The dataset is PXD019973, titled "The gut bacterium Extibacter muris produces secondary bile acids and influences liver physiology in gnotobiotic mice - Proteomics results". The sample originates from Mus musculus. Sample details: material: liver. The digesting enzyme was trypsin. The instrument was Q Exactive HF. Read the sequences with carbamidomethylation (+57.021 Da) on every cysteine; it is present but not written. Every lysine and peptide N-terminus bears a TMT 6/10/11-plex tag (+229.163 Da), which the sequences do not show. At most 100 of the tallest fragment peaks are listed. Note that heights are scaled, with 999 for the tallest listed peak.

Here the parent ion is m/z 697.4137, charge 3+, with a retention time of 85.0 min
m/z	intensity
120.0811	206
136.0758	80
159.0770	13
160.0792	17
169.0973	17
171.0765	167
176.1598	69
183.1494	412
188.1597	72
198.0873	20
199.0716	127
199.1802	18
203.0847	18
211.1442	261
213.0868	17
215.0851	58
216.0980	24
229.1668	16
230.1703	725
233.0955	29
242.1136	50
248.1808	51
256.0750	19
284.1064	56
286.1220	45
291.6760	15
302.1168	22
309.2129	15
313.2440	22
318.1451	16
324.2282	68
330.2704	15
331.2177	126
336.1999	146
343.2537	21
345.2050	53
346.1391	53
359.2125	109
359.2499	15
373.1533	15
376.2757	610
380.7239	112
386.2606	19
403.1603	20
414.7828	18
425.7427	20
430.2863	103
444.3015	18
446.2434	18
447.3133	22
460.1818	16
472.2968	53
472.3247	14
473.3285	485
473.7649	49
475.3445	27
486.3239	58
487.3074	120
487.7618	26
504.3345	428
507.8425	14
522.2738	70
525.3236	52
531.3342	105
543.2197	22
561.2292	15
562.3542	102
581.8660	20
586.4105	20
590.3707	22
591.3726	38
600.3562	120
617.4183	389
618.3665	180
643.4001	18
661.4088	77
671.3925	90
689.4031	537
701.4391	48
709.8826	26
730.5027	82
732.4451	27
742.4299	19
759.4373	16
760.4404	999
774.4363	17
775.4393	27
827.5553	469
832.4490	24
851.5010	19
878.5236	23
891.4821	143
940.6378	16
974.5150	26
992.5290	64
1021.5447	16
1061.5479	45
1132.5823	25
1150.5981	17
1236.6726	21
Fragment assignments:
y1 +K	376.2757
y2 +Q	504.3345
y3 +I	617.4183
y3++	309.2129
y4 +I	730.5027
y5 +P	827.5553
y6 +L	940.6378
b1 +T	331.2177
b2 +V	430.2863
b3 +T	531.3342
b4 +S	618.3665
b5 +A	689.4031
b6 +A	760.4404
b7 +M	891.4821
b8 +T	992.5290
b10 +SA	1150.5981
y1-NH3	359.2499
y2-H2O	486.3239
y2-NH3	487.3074
y9-H2O++	591.3726
b4-H2O	600.3562
b5-H2O	671.3925
b6-H2O	742.4299
b8-H2O	974.5150
b9-H2O	1061.5479
b10-H2O	1132.5823
a4	590.3707
a5	661.4088
a6	732.4451
int(SA)	159.0770
int(LP-CO)	183.1494
int(AM)	203.0847
int(LP)	211.1442
int(MT-H2O)	215.0851
int(MT)	233.0955
int(LPI)	324.2282
intact tag	230.1703
Sequence: TVTSAAMTSALPIIQK, 0.99
Elemental formula: C87[13C]8H166N20[15N]2O27S; Error: -1.4 ppm; Share of listed intensity explained: 68%; Protein: Perilipin-2 (Plin2, P43883); Location: 56-71; Observed mass: 2089.219 Da